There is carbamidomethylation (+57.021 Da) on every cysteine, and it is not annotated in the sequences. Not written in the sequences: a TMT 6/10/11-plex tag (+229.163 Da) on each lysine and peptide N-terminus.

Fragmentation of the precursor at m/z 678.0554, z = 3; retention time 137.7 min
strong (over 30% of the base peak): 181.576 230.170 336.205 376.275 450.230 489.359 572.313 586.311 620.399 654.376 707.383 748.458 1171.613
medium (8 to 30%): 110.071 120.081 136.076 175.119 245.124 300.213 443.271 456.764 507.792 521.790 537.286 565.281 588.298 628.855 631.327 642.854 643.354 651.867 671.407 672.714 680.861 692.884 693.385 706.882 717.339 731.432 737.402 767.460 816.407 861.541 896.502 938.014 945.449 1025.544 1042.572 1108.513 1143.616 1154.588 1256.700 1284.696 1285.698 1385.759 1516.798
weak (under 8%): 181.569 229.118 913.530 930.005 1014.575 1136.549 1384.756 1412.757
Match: GLRDLEEEIQMLK
Confidence: confident, 99%
Mods: only the fixed ones
Theoretical neutral mass: 2031.1440 Da
Error: +0.2 ppm
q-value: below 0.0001
Protein match: ELKS/Rab6-interacting/CAST family member 1 (Erc1, Q99MI1)
Residues: 397-409
Species: Mus musculus
Precursor neutral mass: 2031.144 Da
Residues whose order the peaks leave open: G1-D4, L5-E6
Annotation:
int(DL) 229.118
cleaved tag 230.170
b4^2 336.205
y1 376.275
y2 489.359
b7^2 521.790
b8^2 586.311
y3 620.399
b9^2 642.854
b9^2+i 643.354
b4-17 654.376
b4 671.407
b10^2 706.882
b10^2+i 707.383
y4-17 731.432
y4 748.458
b5-17 767.460
y5 861.541
b6-17 896.502
b6 913.530
a7 1014.575
b7-17 1025.544
b7 1042.572
a8 1143.616
b8-17 1154.588
b8 1171.613
a9 1256.700
b9 1284.696
b9+i 1285.698
a10 1384.756
a10+i 1385.759
b10 1412.757
Looks chimeric with: WGDEVEYMLVSFDHENRK (4+, m/z 678.84): b3 588.298, b4 717.339, b5 816.407, b6 945.449, b7 1108.513

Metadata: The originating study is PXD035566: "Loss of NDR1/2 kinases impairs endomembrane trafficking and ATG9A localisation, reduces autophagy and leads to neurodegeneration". Sample species: Mus musculus. Experimental condition: strain: C57BL/6J background; material: hippocampus; time: postnatal day 20; extract: total proteome (phospho-enrichment flow-through), high-pH reversed-phase fraction; tmt mix: 5 control and 5 Ndr1/2 double knockout hippocampi; fraction: high-pH fraction 4. The enzyme used for digestion was trypsin. Tandem mass spectra were obtained on Orbitrap Eclipse by means of HCD fragmentation.